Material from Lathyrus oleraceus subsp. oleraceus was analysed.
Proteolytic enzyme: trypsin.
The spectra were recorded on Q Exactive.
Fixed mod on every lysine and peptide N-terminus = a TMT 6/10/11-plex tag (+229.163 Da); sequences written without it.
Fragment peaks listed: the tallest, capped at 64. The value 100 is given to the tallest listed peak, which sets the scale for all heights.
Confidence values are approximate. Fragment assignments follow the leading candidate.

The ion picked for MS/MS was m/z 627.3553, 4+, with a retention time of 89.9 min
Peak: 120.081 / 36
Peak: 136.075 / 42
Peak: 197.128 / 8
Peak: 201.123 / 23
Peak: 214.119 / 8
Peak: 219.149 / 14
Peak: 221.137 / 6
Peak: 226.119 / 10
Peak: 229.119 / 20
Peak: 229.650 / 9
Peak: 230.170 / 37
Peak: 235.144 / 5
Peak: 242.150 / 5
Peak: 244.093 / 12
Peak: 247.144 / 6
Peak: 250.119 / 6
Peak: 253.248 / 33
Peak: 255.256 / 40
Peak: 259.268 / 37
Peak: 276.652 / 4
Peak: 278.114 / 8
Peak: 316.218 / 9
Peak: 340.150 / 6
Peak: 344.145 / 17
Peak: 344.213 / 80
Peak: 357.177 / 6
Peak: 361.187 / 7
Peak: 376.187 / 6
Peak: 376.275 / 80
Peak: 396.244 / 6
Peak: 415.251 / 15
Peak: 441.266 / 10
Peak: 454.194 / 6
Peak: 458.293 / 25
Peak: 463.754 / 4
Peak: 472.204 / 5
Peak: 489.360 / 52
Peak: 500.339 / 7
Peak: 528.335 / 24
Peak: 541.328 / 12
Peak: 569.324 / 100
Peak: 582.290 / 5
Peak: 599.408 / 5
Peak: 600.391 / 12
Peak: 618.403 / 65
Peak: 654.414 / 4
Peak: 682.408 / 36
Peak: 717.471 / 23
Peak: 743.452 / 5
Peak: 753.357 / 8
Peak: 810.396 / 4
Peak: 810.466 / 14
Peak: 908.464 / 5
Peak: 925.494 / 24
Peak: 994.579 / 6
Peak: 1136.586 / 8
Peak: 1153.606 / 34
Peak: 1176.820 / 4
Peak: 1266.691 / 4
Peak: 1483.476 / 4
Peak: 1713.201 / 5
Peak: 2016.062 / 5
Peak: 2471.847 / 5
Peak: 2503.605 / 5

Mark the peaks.
- 376.275: y1+ +K
- 489.360: y2+ +I
- 618.403: y3+ +E
- 717.471: y4+ +V
- 994.579: y6+ +NY
- 344.213: b1+ +N
- 441.266: b2+ +P
- 569.324: b3+ +Q
- 682.408: b4+ +L
- 810.466: b5+ +Q
- 925.494: b6+ +D
- 1153.606: b8+ +LD
- 1266.691: b9+ +I
- 600.391: y3-H2O+
- 908.464: b6-NH3+
- 1136.586: b8-NH3+
- 316.218: a1+
- 541.328: a3+
- 654.414: a4+
- 201.123: int(DL-CO)
- 214.119: int(VN)
- 219.149: int(FV-CO)
- 226.119: int(PQ)
- 229.119: int(DL)
- 242.150: int(QL)
- 244.093: int(QD)
- 247.144: int(FV)
- 250.119: int(NY-CO)
- 278.114: int(NY)
- 344.145: int(DLD)
- 357.177: int(LQD)
- 361.187: int(FVN)
- 376.187: int(DIF)
- 472.204: int(QDLD)
- 582.290: int(PQLQD)
- 120.081: immonium F
- 136.075: immonium Y
- 230.170: tag ion

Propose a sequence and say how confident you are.
NPQLQDLDIFVNYVEIK
Reliability: 99%